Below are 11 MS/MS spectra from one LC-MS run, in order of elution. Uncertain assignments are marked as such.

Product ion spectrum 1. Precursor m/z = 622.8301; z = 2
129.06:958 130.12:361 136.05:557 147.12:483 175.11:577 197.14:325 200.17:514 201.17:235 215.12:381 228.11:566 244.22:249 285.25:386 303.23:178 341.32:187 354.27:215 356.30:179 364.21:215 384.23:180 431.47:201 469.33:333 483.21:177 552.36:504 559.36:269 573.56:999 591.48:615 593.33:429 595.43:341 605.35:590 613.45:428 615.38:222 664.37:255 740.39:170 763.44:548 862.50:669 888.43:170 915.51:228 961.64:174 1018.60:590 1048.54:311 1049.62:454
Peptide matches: not identified

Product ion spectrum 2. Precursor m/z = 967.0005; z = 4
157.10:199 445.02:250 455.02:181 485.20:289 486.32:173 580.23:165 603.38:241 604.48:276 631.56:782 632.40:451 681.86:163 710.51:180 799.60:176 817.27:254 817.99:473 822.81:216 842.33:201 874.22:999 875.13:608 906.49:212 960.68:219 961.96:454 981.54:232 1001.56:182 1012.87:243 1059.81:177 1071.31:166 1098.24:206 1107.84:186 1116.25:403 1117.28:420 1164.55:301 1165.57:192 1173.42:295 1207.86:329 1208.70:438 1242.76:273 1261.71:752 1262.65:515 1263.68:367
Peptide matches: no confident match

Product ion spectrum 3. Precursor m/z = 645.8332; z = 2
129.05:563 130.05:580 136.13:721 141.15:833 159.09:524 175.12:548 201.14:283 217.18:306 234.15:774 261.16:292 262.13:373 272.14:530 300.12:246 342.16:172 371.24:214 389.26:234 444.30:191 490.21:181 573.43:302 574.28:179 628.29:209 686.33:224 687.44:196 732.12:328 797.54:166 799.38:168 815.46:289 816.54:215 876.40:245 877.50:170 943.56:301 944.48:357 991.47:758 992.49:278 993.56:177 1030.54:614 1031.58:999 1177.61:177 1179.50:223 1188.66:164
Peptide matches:
#1 EGIDSDIGPFIK - very weak, 25%
#2 AEVAEKQATESK - very weak, 15%
Ion assignments (first sequence): 876.40 y(8) | 991.47 y(9) | 300.12 b(3) | 1031.58 b(10) | 129.05 y(1)-H2O | 389.26 y(3)-H2O | 159.09 a(2) | 272.14 a(3) | 877.50 y(8) M+1 | 992.49 y(9) M+1

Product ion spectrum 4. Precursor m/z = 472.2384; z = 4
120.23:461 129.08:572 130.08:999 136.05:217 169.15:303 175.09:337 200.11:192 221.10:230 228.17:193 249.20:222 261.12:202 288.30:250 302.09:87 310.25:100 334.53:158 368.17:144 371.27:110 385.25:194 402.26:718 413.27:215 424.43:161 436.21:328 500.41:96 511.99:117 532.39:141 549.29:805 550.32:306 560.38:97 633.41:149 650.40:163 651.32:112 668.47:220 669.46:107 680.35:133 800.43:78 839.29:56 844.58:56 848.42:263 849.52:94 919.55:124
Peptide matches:
#1 KNAVRVHNQSDSM(ox)DLR - strong, 90%
Ion assignments: 175.09 y(1) | 288.30 y(2) | 550.32 y(4) | 839.29 y(7) | 413.27 b(4) | 668.47 b(6) | 919.55 b(8) | 385.25 y(3)-H2O | 532.39 y(9)-H2O²⁺ or y(4)-H2O | 650.40 b(6)-H2O or y(11)-H2O²⁺ | 669.46 b(6) M+1

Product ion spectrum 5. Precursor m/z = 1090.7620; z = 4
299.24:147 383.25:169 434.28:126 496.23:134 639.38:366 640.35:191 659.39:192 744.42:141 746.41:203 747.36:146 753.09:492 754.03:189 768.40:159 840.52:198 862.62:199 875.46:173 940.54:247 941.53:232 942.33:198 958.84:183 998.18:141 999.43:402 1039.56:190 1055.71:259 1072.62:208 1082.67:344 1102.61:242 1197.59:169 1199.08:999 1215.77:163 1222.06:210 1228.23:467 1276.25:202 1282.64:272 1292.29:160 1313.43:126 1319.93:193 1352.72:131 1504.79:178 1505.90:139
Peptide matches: unassigned

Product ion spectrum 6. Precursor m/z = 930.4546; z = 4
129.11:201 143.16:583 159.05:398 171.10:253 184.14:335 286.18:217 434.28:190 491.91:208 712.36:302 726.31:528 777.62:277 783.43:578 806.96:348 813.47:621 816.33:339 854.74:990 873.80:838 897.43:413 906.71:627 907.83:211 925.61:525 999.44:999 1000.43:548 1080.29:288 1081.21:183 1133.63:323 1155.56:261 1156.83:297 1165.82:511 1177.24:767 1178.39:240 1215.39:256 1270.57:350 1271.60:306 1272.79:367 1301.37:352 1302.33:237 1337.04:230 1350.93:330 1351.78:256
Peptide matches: not identified

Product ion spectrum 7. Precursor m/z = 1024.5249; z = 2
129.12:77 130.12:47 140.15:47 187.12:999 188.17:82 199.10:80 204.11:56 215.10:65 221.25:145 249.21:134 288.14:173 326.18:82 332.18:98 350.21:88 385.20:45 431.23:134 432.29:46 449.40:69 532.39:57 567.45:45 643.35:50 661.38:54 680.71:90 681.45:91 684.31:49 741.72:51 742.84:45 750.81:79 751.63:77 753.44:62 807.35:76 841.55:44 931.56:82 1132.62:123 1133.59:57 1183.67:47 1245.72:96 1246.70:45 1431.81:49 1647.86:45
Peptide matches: unassigned

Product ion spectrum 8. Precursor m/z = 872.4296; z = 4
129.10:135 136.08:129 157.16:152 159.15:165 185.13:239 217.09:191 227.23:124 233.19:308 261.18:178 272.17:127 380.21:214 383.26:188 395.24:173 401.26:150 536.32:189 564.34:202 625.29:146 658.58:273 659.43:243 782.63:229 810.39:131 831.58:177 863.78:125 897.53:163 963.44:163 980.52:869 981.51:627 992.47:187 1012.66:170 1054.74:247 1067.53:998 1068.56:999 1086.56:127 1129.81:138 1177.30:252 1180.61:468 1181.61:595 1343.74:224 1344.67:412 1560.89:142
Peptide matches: no peptide assigned

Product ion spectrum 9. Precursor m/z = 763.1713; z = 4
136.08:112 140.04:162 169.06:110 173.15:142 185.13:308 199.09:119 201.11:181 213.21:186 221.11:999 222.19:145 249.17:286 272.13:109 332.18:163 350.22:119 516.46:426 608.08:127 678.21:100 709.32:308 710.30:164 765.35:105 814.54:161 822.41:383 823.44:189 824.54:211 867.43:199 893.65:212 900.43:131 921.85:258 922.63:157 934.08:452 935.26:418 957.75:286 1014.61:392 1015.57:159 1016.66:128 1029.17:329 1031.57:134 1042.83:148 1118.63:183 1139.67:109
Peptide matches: no reliable match

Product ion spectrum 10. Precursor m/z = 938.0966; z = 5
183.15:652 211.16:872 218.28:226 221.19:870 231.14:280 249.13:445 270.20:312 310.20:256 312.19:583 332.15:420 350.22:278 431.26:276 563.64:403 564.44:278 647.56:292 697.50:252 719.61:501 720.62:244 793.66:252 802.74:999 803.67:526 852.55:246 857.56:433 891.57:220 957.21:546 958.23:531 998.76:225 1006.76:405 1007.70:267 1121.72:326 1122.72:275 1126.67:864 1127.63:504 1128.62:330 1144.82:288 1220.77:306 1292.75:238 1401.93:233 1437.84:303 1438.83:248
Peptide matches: no reliable match

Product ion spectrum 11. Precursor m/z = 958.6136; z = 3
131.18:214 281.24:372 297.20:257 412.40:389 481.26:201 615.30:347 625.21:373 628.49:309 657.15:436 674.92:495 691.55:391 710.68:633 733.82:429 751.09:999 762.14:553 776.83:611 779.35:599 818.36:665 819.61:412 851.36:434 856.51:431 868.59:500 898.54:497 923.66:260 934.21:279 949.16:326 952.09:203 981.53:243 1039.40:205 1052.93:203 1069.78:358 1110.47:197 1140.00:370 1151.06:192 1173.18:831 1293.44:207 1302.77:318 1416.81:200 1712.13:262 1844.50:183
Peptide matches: unknown

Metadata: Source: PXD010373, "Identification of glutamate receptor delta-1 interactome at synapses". The sample under study is from Mus musculus. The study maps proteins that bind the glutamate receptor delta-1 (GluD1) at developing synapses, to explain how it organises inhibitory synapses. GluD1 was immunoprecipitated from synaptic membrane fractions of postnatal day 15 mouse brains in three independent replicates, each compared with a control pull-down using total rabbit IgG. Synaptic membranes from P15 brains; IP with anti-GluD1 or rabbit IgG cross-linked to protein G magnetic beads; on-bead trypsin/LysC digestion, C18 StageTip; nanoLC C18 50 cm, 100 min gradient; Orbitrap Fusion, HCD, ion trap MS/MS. Conditions of this sample: strain: Swiss; material: brain synaptic membrane fraction; time: postnatal day 15; extract: immunoprecipitation, on-bead tryptic digest. The proteins were cleaved with trypsin. Run on Orbitrap Fusion Lumos, fragmented with HCD. Fragment m/z values are accurate only to about 0.5.